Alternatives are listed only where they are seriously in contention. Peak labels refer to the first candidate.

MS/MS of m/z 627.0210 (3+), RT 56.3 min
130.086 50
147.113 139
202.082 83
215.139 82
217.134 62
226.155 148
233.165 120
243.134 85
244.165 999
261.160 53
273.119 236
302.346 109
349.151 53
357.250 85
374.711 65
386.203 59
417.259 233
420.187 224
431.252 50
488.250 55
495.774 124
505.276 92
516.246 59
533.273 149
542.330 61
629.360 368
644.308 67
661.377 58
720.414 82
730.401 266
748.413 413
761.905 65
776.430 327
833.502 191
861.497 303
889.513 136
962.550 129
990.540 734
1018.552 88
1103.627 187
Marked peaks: 147.113 (y(1)+ +K), 244.165 (y(2)+ +P), 357.250 (y(3)+ +I), 542.330 (y(5)+ +NA), 629.360 (y(6)+ +S), 776.430 (y(7)+ +F), 889.513 (y(8)+ +L), 1018.552 (y(9)+ +E), 261.160 (b(2)+ +LF), 417.259 (b(3)+ +R), 661.377 (b(5)+ +PF), 748.413 (b(6)+ +S), 374.711 (b(6)++), 861.497 (b(7)+ +I), 431.252 (b(7)++), 990.540 (b(8)+ +E), 495.774 (b(8)++), 1103.627 (b(9)+ +L), 761.905 (b(13)++), 130.086 (y(1)-NH3+), 226.155 (y(2)-H2O+), 730.401 (b(6)-H2O+), 233.165 (a(2)+), 720.414 (a(6)+), 833.502 (a(7)+), 962.550 (a(8)+), 202.082 (internal-SN), 215.139 (internal-IE-CO), 243.134 (internal-IE), 273.119 (internal-SNA), 349.151 (internal-FSN), 386.203 (internal-SNAI), 420.187 (internal-FSNA)
Putative peptide: LFRPFSIELFSNAIPK
Conf.: high
Alternative assignments: none close
Theoretical neutral mass: 1878.0404 Da
Error: +0.4 ppm
Matched intensity: 91%
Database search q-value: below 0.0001
Protein: pyruvate dehydrogenase (NADP(+)) (QR46_1528, A0A132NWP1)
Residues: 312-327
Species: Giardia duodenalis
Neutral mass: 1878.041 Da

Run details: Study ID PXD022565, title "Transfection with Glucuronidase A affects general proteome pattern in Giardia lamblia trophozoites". The material is from Giardia duodenalis assemblage B. Sample conditions: strain: WBC6; material: trophozoites; genotype: wild type (untransfected); medium: modified TYI-S-33. enzyme=trypsin. Setup: Q Exactive HF, HCD.